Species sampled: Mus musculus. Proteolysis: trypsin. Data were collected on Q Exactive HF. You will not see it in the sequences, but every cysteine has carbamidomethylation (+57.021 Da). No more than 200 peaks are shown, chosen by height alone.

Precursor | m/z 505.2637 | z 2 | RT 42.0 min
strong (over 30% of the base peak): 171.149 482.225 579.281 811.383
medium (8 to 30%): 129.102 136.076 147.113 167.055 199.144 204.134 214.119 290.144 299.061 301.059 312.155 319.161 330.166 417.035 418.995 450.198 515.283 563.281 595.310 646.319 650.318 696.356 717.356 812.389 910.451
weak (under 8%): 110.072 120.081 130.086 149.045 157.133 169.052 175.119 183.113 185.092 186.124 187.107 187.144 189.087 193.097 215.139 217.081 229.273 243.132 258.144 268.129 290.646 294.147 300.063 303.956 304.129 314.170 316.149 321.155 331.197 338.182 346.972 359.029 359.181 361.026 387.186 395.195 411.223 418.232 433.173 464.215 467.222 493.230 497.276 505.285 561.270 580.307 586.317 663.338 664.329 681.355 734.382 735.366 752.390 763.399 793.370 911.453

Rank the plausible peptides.
VVDTLYDGK, probability 99%

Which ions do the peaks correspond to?
171.149 a2+; 811.383 y7+; 482.225 y4+; 199.144 b2+; 319.161 y3+; 204.134 y2+; 910.451 y8+; 696.356 y6+; 312.155 int(DTL-H2O); 812.389 y7+ 13C; 136.076 Y immonium; 129.102 y1-H2O+; 147.113 y1+; 595.310 y5+; 330.166 int(DTL); 217.081 int(DT); 793.370 y7-H2O+; 464.215 y4-H2O+; 314.170 b3+; 186.124 y2-H2O+; 130.086 y1-NH3+; 911.453 y8+ 13C; 316.149 int(VDT); 493.230 int(DTLY); 215.139 int(TL); 189.087 int(DT-CO); 187.144 int(TL-CO); 187.107 y2-NH3+